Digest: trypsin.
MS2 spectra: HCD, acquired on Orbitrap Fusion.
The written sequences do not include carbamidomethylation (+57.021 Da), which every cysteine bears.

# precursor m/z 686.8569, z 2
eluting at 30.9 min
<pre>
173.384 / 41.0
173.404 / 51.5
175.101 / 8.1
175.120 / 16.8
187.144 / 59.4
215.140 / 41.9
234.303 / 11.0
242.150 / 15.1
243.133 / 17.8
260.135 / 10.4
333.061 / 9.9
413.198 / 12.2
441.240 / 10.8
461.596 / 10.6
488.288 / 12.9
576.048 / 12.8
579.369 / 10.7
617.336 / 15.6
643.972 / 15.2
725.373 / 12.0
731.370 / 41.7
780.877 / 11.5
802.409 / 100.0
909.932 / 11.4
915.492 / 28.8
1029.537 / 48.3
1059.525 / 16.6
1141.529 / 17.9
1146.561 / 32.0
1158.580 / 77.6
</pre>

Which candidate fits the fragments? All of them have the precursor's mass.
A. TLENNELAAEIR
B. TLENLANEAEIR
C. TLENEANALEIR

(B)

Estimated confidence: 0.99
Marked peaks:
- y1, 175.12
- a2, 187.14
- b2, 215.14
- internal-LE, 243.13
- y4, 488.29
- y6, 731.37
- y7, 802.41
- y8, 915.49
- y9, 1029.54
- y10, 1158.58